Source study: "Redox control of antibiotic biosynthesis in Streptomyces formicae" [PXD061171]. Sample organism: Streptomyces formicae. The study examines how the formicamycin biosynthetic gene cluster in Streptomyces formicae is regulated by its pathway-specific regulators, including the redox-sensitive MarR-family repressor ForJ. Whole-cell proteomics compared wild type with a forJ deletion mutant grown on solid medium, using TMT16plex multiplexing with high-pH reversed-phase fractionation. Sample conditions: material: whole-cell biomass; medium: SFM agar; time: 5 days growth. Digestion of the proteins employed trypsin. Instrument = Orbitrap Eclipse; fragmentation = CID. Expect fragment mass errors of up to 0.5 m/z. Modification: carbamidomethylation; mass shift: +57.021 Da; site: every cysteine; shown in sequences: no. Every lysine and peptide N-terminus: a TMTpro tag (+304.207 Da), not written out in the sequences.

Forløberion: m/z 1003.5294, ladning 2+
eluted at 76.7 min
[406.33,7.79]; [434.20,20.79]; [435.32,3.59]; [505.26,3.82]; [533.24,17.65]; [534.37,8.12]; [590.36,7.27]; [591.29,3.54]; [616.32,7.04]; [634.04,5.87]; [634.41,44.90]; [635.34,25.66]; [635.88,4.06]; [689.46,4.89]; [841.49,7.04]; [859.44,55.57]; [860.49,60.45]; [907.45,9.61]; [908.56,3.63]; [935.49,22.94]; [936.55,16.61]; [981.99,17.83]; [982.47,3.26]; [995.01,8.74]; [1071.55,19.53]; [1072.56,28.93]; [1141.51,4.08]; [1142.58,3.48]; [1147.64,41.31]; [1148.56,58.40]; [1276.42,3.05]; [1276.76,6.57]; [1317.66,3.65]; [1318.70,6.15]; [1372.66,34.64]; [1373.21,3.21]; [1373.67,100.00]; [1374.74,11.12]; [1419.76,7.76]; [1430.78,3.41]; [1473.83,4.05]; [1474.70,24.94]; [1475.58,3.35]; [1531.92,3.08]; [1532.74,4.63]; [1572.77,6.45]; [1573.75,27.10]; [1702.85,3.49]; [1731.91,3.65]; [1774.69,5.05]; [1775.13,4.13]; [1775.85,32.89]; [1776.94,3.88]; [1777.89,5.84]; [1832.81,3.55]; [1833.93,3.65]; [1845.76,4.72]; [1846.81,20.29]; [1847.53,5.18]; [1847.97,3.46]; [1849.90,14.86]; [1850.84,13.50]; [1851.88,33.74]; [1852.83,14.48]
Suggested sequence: EVTPGFPDGLTIQDGR
Probability correct: 99%
Also possible: nothing close
Chemical formula: C82[13C]7H141N21[15N]2O29
Calculated mass: 2005.0441 Da
Error: +0.1 ppm
Backbone bonds with an ion: 7 of 15
From protein: Lipoprotein, putative (KY5_1926, A0A291Q681)
Location: 86-101
Taxon: Streptomyces formicae
Measured neutral mass: 2005.044 Da
Fragment ions: 406.33 (a1) | 434.20 (b1) | 435.32 (b1 isotope) | 505.26 (a2) | 533.24 (b2) | 534.37 (b2 isotope) | 616.32 (b3-H2O) | 634.41 (b3) | 689.46 (y6) | 841.49 (y8-H2O) | 859.44 (y8) | 907.45 (a6) | 935.49 (b6) | 936.55 (b6 isotope) | 1071.55 (y10) | 1147.64 (b8) | 1317.66 (b10) | 1372.66 (y13) | 1473.83 (y14) | 1531.92 (b12) | 1572.77 (y15)